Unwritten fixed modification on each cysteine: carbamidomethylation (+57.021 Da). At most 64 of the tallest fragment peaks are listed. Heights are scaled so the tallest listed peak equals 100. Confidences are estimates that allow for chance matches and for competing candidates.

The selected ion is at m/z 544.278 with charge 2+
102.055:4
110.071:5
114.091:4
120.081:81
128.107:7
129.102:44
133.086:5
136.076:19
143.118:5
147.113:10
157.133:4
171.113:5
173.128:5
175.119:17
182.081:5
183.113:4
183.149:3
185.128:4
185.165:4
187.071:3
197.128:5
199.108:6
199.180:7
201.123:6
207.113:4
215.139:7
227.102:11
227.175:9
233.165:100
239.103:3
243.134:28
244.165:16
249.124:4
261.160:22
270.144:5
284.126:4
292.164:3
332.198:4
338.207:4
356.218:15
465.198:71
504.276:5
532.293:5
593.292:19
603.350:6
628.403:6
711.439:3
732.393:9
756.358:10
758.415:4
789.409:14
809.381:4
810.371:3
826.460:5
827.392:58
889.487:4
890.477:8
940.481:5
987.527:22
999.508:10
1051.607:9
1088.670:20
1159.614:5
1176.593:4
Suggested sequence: FIAYKPEGY
Confidence: 99%
Modified residues: none; Formula: C54H74N10O14; Monoisotopic mass: 1086.5386 Da; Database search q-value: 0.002
Fragment ions: y1 182.08, y2 239.10, y4 465.20, y5 593.29, y6 756.36, y7 827.39, y8 940.48, b2 261.16, b3 332.20, y7-H2O 809.38, y7-NH3 810.37, a2 233.17, internal-IA-CO 157.13, internal-IA 185.13, internal-EG 187.07, internal-PE-CO 199.11, internal-PE 227.10, internal-PEG 284.13, internal-YK 292.16, immonium E 102.06, immonium F 120.08, immonium Y 136.08

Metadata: The origin of the sample is Nicotiana benthamiana. The digestion used trypsin. Processing: isotope clusters collapsed and converted to charge 1; other peaks left as measured.